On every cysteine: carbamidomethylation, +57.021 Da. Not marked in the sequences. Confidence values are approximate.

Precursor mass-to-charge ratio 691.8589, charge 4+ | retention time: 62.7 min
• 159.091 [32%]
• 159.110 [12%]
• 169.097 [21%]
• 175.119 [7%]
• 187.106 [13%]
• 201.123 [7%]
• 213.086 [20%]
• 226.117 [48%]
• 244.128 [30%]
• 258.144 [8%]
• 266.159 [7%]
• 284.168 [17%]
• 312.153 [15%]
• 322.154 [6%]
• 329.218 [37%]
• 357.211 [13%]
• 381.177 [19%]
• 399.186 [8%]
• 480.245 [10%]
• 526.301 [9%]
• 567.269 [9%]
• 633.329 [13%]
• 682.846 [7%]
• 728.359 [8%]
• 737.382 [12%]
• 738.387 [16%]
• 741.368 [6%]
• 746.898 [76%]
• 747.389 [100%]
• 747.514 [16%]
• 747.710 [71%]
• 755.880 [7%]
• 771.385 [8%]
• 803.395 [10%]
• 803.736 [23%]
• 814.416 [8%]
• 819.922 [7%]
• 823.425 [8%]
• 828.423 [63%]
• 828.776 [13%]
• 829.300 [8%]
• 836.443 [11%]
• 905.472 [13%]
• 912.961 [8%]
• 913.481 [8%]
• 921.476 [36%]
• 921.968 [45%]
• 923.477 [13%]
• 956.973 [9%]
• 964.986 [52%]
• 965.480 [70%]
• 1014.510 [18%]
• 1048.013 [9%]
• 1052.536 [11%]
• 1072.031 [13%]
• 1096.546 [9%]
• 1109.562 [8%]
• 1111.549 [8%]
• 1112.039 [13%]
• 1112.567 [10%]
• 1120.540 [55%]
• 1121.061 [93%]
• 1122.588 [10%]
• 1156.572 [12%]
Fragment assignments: 747.39 (y19+++) | 746.90 (y13++) | 965.48 (y16++ isotope) | 828.42 (y14++) | 1120.54 (y19++) | 964.99 (y16++) | 226.12 (b3-H2O) | 329.22 (a4) | 921.48 (y15++) | 159.09 (W immonium) | 244.13 (b3) | 803.74 (y21+++ isotope) | 169.10 (b2-H2O) | 213.09 (internal PD) | 381.18 (internal PAPD) | 1014.51 (y17++) | 284.17 (y2) | 738.39 (y13-NH3++) | 312.15 (internal PDV) | 357.21 (b4) | 1072.03 (y18++) | 633.33 (y11++) | 1112.04 (y19-NH3++) | 187.11 (b2) | 905.47 (b17++) | 923.48 (b10) | 737.38 (b8) | 159.11 (a2) | 836.44 (b9) | 1052.54 (y9) | 480.25 (internal PAPDV) | 803.40 (y21+++) | 526.30 (y4) | 728.36 (y6) | 258.14 (internal SGL) | 912.96 (y15-NH3++) | 1111.55 (b21-NH3++) | 399.19 (internal PDVS) | 1109.56 (b11) | 266.16 (y2-H2O) | 819.92 (y14-NH3++)
Assignment: VSGLPAPDVSWYLNGRPVQSDELHK (prob. 0.99)
PTMs: none | Formula: C124H190N34O38 | Matched intensity: 72% | Bonds covered: 16 of 24 | From protein: Myotilin (Myot, Q9JIF9) | Position in protein: 271-295 | Taxon: Mus musculus

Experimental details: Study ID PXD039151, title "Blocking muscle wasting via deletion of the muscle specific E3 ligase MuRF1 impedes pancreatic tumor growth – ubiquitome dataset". Sample origin: Mus musculus. Recorded for this sample: material: tibialis anterior muscle (pooled); extract: diGly (K-ε-GG) ubiquitin remnant peptide enrichment. The proteins underwent trypsin digestion. Mass spectrometer Orbitrap Fusion Lumos, fragmentation HCD.